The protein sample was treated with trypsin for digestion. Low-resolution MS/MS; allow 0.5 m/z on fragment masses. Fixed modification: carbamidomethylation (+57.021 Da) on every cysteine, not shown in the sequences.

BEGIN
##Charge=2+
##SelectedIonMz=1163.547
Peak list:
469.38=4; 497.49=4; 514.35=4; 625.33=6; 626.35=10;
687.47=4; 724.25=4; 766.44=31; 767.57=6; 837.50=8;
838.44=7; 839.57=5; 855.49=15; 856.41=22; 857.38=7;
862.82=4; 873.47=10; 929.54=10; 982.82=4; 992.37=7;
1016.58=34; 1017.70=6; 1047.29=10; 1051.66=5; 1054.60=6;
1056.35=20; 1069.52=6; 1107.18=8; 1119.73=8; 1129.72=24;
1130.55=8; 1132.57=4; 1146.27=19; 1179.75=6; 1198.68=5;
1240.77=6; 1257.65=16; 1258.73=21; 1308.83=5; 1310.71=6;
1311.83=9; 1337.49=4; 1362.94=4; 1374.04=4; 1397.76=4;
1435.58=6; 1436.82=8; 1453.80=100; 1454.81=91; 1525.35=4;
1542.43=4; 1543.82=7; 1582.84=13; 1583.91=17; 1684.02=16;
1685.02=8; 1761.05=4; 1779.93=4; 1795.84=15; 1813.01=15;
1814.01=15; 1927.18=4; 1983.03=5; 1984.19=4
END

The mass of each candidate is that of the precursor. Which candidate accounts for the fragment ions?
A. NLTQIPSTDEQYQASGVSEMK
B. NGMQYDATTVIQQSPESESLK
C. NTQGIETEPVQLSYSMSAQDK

Answer C: NTQGIETEPVQLSYSMSAQDK.

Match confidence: almost certain
Fragment matches: 766.44 (y7), 929.54 (y8), 1016.58 (y9), 1129.72 (y10), 1257.65 (y11), 1453.80 (y13), 1582.84 (y14), 1684.02 (y15), 1813.01 (y16), 1983.03 (y18), 1056.35 (y19^2+), 514.35 (b5), 873.47 (b8), 1069.52 (b10), 1310.71 (b12), 1397.76 (b13), 1240.77 (y11-NH3), 1436.82 (y13-NH3), 1795.84 (y16-NH3), 1047.29 (y19-H2O^2+), 497.49 (b5-NH3), 625.33 (b6-H2O), 626.35 (b6-NH3), 855.49 (b8-H2O), 856.41 (b8-NH3), 1051.66 (b10-H2O), 1179.75 (b11-H2O), 1543.82 (b14-NH3), 1761.05 (b16-H2O), 767.57 (y7 M+1), 857.38 (b8-NH3 M+1), 1017.70 (y9 M+1), 1130.55 (y10 M+1), 1454.81 (y13 M+1), 1685.02 (y15 M+1), 1814.01 (y16 M+1), 1984.19 (y18 M+1)